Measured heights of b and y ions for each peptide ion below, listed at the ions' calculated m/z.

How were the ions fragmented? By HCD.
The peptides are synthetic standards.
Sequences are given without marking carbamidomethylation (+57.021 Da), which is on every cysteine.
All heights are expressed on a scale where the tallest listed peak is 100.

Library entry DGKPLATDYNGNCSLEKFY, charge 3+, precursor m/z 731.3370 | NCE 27
182.081 100 y1
301.151 19 b3
329.150 48 y2
398.203 4 b4
399.703 9 b8(2+)
457.245 43 y3
473.721 13 y7(2+)
511.287 14 b5
538.256 10 b10(2+)
559.253 4 y9(2+)
566.767 13 b11(2+)
582.325 35 b6
586.287 26 y4
616.274 6 y10(2+)
683.372 18 b7
699.371 22 y5
786.403 39 y6
798.399 53 b8
868.383 10 b16(2+)
932.431 7 b17(2+)
946.430 30 y16(2+)
946.434 30 y7
961.463 20 b9
1005.965 36 b18(2+)
1060.477 9 y8
1075.505 10 b10
1117.498 19 y9
1132.527 7 b11
1231.541 5 y10
1246.570 5 b12

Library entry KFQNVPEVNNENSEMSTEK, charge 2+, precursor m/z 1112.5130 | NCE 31
147.113 6 y1
276.171 7 b2
377.203 10 y3
404.229 14 b3
464.235 18 y4
518.272 7 b4
595.276 16 y5
617.341 65 b5
724.318 6 y6
804.346 6 y14(2+)
811.350 8 y7
843.436 6 b7
925.393 11 y8
942.504 7 b8
1054.436 7 y9
1056.547 2 b9
1168.479 7 y10
1170.590 3 b10
1282.522 17 y11
1299.633 3 b11
1381.590 9 y12
1413.676 3 b12
1510.633 4 y13
1607.685 100 y14
1706.754 7 y15
1760.791 2 b15
1820.797 5 y16

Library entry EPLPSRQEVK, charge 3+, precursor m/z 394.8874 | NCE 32
147.113 27 y1
246.181 22 y2
330.195 1 y5(2+)
340.187 1 b3
373.711 11 y6(2+)
375.224 1 y3
404.719 1 b7(2+)
422.238 100 y7(2+)
478.780 9 y8(2+)
503.282 1 y4
659.383 2 y5
746.416 12 y6
843.468 7 y7

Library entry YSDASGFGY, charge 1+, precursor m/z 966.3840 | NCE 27
182.081 13 y1
239.103 55 y2
251.103 29 b2
366.130 100 b3
386.171 50 y3
437.167 63 b4
443.193 19 y4
524.199 50 b5
530.225 62 y5
581.220 64 b6
601.262 25 y6
716.289 9 y7
728.289 68 b7
785.310 35 b8
803.321 7 y8

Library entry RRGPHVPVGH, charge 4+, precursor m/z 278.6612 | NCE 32
156.077 85 y1
185.619 17 b3(2+)
205.113 10 y4(2+)
213.098 100 y2
234.146 11 b4(2+)
302.675 49 b5(2+)
312.167 29 y3
409.219 15 y4
467.284 26 b4

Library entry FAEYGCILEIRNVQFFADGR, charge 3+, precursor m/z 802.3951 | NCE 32
175.119 6 y1
219.113 78 b2
232.140 58 y2
283.140 1 y5(2+)
347.167 3 y3
348.155 44 b3
418.204 4 y4
511.219 2 b4
565.273 5 y5
568.240 1 b5
605.310 7 y10(2+)
661.852 24 y11(2+)
712.341 9 y6
726.373 21 y12(2+)
782.915 42 y13(2+)
839.457 25 y14(2+)
919.473 26 y15(2+)
920.956 3 b15(2+)
947.983 100 y16(2+)
994.490 1 b16(2+)
1029.515 79 y17(2+)
1030.009 96 b17(2+)
1053.511 3 y9
1094.036 57 y18(2+)
1129.555 18 y19(2+)

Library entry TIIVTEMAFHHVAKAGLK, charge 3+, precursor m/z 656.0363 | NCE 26
147.113 1 y1
215.139 32 b2
328.223 14 b3
388.255 1 y4
427.292 1 b4
516.350 1 y5
554.325 2 y10(2+)
587.388 1 y6
589.843 1 y11(2+)
655.364 25 y12(2+)
719.885 11 y13(2+)
770.409 52 y14(2+)
819.943 59 y15(2+)
823.515 3 y8
876.485 100 y16(2+)

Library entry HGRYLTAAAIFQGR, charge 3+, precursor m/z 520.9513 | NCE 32
175.119 7 y1
176.098 1 b3(2+)
195.088 1 b2
232.140 8 y2
254.137 5 y4(2+)
257.630 2 b4(2+)
310.679 4 y5(2+)
314.172 9 b5(2+)
346.198 1 y6(2+)
360.199 21 y3
364.696 25 b6(2+)
400.214 48 b7(2+)
435.733 66 b8(2+)
471.251 48 b9(2+)
507.267 100 y4
514.252 1 b4
527.793 5 b10(2+)
601.327 1 b11(2+)
620.352 46 y5
627.336 5 b5
665.357 1 b12(2+)
683.883 2 y12(2+)
691.389 49 y6
712.394 31 y13(2+)
728.384 6 b6
762.426 27 y7
799.421 17 b7
833.463 13 y8
870.458 15 b8
934.510 5 y9
941.495 26 b9
1054.579 3 b10
1201.648 1 b11